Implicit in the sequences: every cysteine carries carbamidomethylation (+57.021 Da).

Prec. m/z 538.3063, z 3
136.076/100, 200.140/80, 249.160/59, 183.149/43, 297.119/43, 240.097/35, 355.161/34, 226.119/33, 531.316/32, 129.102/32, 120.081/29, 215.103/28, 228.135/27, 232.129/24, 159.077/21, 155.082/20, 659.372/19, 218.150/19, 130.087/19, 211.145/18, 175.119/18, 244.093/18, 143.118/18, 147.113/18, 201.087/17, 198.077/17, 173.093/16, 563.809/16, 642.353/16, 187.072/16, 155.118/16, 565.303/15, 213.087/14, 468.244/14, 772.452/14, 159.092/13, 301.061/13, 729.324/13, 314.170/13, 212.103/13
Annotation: 147.113 = y1+ +K; 218.150 = y2+ +A; 531.316 = y5+ +AEI; 659.372 = y6+ +Q; 772.452 = y7+ +L; 563.809 = y11++; 129.102 = y1-H2O+; 130.087 = y1-NH3+; 200.140 = y2-H2O+; 642.353 = y6-NH3+; 249.160 = a2+; 226.119 = internal-PGA; 314.170 = internal-AEL; 355.161 = internal-PGAE; 468.244 = internal-PGAEL; 565.303 = internal-PLPGAE; 136.076 = Imm-Y
Candidates, best first:
1. LYPLPGAELQAEIAK	0.90
Elemental formula: C75H121N17O22 | Monoisotopic mass: 1611.8872 Da | Intensity explained: 52% | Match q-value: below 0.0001 | Protein: Multifunctional oxoglutarate decarboxylase/oxoglutarate dehydrogenase thiamine pyrophosphate-binding subunit/dihydrolipoyllysine-residue succinyltransferase subunit (OGH68_24680, A0ABY6IBF5)

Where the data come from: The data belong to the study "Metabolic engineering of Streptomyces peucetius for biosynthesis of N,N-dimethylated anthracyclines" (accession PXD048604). Organism of origin: Streptomyces peucetius subsp. caesius. Proteolytic enzyme: trypsin. Instrument: Q Exactive HF; fragmentation: HCD.